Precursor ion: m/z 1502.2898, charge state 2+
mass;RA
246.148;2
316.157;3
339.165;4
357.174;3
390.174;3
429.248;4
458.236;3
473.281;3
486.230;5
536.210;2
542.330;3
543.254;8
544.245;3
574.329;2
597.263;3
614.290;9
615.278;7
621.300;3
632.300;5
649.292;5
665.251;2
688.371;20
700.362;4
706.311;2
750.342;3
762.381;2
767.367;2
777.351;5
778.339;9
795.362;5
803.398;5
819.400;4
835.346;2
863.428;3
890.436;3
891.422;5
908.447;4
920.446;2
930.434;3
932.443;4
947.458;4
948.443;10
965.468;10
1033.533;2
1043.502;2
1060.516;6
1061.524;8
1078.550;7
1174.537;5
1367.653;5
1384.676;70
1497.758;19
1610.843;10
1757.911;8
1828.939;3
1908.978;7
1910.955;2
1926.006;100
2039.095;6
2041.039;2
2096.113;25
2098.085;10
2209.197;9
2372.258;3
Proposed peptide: ELNFGAYLGLPAFLLPLNQEDNTNLAR, very strong
Mods: none | Formula: C137H211N35O41 | Theoretical neutral mass: 3002.5502 Da | Source protein: Protein arginine N-methyltransferase 5 (PRMT5, O14744) | Termini: one end was not made by the enzyme
Ion assignments:
473.281,y4
574.329,y5
688.371,y6
803.398,y7
932.443,y8
1174.537,y10
1384.676,y12
1497.758,y13
1610.843,y14
1757.911,y15
1828.939,y16
1926.006,y17
2039.095,y18
2096.113,y19
2209.197,y20
2372.258,y21
357.174,b3
632.300,b6
795.362,b7
908.447,b8
965.468,b9
1078.550,b10
1367.653,y12-17
1908.978,y17-17
339.165,b3-18
486.230,b4-18
543.254,b5-18
544.245,b5-17
614.290,b6-18
615.278,b6-17
777.351,b7-18
778.339,b7-17
890.436,b8-18
891.422,b8-17
947.458,b9-18
948.443,b9-17
1061.524,b10-17
767.367,a7
390.174,internal NFGA
429.248,internal LPAF
542.330,internal PAFLL

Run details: The biological material was derived from Homo sapiens. The sample: strain: HepG2; material: cell lysate; genotype: stable expression of FLAG-tagged CAD; treatment: pull-down with bait FLAG-CAD; extract: anti-FLAG M2 affinity purification, on-bead tryptic digest. enzyme=trypsin. Instrument: Q Exactive, HCD.